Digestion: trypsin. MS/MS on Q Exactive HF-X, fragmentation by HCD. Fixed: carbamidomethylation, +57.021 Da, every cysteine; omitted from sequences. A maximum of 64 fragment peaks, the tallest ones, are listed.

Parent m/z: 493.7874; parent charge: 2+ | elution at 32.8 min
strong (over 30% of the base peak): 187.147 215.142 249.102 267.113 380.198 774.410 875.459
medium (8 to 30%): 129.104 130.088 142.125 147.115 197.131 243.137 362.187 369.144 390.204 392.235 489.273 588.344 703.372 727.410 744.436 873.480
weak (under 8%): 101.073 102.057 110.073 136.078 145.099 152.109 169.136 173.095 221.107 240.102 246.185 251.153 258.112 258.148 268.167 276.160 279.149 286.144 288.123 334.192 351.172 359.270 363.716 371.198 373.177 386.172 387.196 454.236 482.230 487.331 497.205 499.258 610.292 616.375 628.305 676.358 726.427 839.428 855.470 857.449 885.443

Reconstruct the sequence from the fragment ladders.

The precursor's neutral mass is 985.560 Da, given m/z 493.7874 and charge 2+.

Beginning at water plus a proton (19.018), read the y ions from the C-terminus:
y1 147.115: +128.097 = K
y2 246.185: +99.070 = V
y3 359.270: +113.085 = L/I
y4 487.331: +128.061 = Q
y5 616.375: +129.044 = E
y6 744.436: +128.061 = Q
y7 873.480: +129.044 = E
How far from the last y ion to MH+? 113.09 = L/I

For the b series, read from the N-terminus and start from a proton (1.007):
b2 243.137: +242.130 = perhaps E + L/I, or K + N (order unknown)
b3 371.198: +128.061 = Q
b5 628.305: +257.107 = perhaps A + W, or E + Q (order unknown)
End of the b ladder to MH+ - H2O: 340.25 = unidentified residues

Peptide match IEQEQLVK; calc. mass 985.544 Da. The steps do not tell L from I, so the letters chosen there are not shown by the ladders.

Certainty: 99%
Annotated peaks:
| m/z | ion |
|---|---|
| 215.142 | a2 |
| 744.436 | y6 |
| 873.480 | y7 |
| 147.115 | y1 |
| 243.137 | b2 |
| 727.410 | y6-NH3 |
| 129.104 | y1-H2O |
| 130.088 | y1-NH3 |
| 616.375 | y5 |
| 628.305 | b5 |
| 499.258 | int. QEQL |
| 246.185 | y2 |
| 101.073 | Q immonium |
| 855.470 | y7-H2O |
| 359.270 | y3 |
| 386.172 | int. QEQ |
| 487.331 | y4 |
| 482.230 | b4-H2O |
| 726.427 | y6-H2O |
| 371.198 | b3 |
| 102.057 | E immonium |
| 610.292 | b5-H2O |
| 363.716 | y6-H2O++ |